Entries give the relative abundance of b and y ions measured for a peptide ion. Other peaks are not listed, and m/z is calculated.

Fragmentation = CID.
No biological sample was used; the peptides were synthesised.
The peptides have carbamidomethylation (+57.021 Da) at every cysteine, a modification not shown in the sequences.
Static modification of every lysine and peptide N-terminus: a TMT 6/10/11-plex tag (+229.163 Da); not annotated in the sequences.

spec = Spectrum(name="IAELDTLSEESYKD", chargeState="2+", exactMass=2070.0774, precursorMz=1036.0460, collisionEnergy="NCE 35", peakList={343.254: (117, "b1"), 414.291: (106, "b2"), 491.303: (74, "y2"), 543.334: (202, "b3"), 650.827: (32, "y9^2"), 654.366: (128, "y3"), 656.418: (170, "b4"), 708.341: (42, "y10^2"), 741.398: (468, "y4"), 771.445: (563, "b5"), 829.404: (11, "y12^2"), 870.441: (223, "y5"), 872.493: (181, "b6"), 969.527: (999, "b13^2"), 985.577: (372, "b7"), 999.483: (319, "y6"), 1072.609: (64, "b8"), 1086.515: (244, "y7"), 1199.599: (96, "y8"), 1201.651: (106, "b9"), 1300.647: (489, "y9"), 1330.694: (106, "b10"), 1415.674: (128, "y10"), 1417.726: (32, "b11"), 1528.758: (117, "y11"), 1580.789: (32, "b12"), 1657.801: (42, "y12"), 1728.838: (32, "y13")})

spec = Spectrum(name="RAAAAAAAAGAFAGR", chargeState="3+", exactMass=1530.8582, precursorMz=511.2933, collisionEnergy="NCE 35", peakList={175.119: (30, "y1"), 229.158: (10, "b2^2"), 232.140: (20, "y2"), 264.676: (20, "b3^2"), 300.195: (30, "b4^2"), 303.178: (60, "y3"), 325.174: (20, "y7^2"), 335.714: (80, "b5^2"), 360.693: (10, "y8^2"), 371.232: (300, "b6^2"), 386.271: (20, "b1"), 396.212: (20, "y9^2"), 406.751: (529, "b7^2"), 431.730: (20, "y10^2"), 442.269: (999, "b8^2"), 450.246: (170, "y4"), 457.308: (20, "b2"), 467.249: (20, "y11^2"), 477.788: (719, "b9^2"), 502.767: (90, "y12^2"), 506.298: (30, "b10^2"), 521.283: (130, "y5"), 528.346: (50, "b3"), 538.286: (30, "y13^2"), 541.817: (170, "b11^2"), 573.804: (60, "y14^2"), 578.305: (639, "y6"), 599.383: (140, "b4"), 615.351: (110, "b12^2"), 649.342: (450, "y7"), 650.870: (220, "b13^2"), 670.420: (70, "b5"), 679.381: (50, "b14^2"), 720.379: (190, "y8"), 741.457: (100, "b6"), 791.416: (70, "y9"), 812.494: (100, "b7"), 862.453: (30, "y10"), 883.531: (60, "b8")})

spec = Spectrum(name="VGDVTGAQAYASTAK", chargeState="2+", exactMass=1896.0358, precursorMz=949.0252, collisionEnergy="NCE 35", peakList={329.239: (70, "b1"), 376.276: (210, "y1"), 386.260: (60, "b2"), 447.313: (60, "y2"), 501.287: (999, "b3"), 548.361: (80, "y3"), 600.355: (130, "b4"), 635.393: (170, "y4"), 649.351: (10, "y11^2"), 701.403: (100, "b5"), 706.430: (200, "y5"), 756.399: (10, "y13^2"), 758.425: (90, "b6"), 829.462: (110, "b7"), 869.493: (220, "y6"), 957.520: (100, "b8"), 1028.557: (120, "b9"), 1068.589: (100, "y8"), 1139.626: (50, "y9"), 1191.621: (120, "b10"), 1196.647: (140, "y10"), 1262.658: (120, "b11"), 1297.695: (220, "y11"), 1349.690: (40, "b12"), 1396.763: (939, "y12"), 1450.738: (20, "b13"), 1511.790: (30, "y13"), 1521.775: (100, "b14"), 1568.812: (110, "y14")})

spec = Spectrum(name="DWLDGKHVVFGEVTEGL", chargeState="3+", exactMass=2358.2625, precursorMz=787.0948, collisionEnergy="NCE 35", peakList={318.166: (11, "y3"), 345.197: (128, "b1"), 419.214: (42, "y4"), 518.282: (32, "y5"), 531.276: (21, "b2"), 587.337: (128, "b6^2"), 593.809: (11, "y11^2"), 644.361: (42, "b3"), 655.867: (191, "b7^2"), 704.346: (74, "y7"), 705.401: (478, "b8^2"), 754.935: (999, "b9^2"), 759.387: (510, "b4"), 772.438: (85, "y12^2"), 800.948: (117, "y13^2"), 816.409: (21, "b5"), 828.469: (425, "b10^2"), 851.415: (128, "y8"), 856.980: (138, "b11^2"), 858.462: (42, "y14^2"), 915.004: (32, "y15^2"), 921.501: (617, "b12^2"), 950.483: (74, "y9"), 971.035: (723, "b13^2"), 1008.044: (106, "y16^2"), 1021.559: (159, "b14^2"), 1086.080: (32, "b15^2"), 1114.591: (32, "b16^2"), 1173.667: (11, "b6"), 1186.610: (21, "y11")})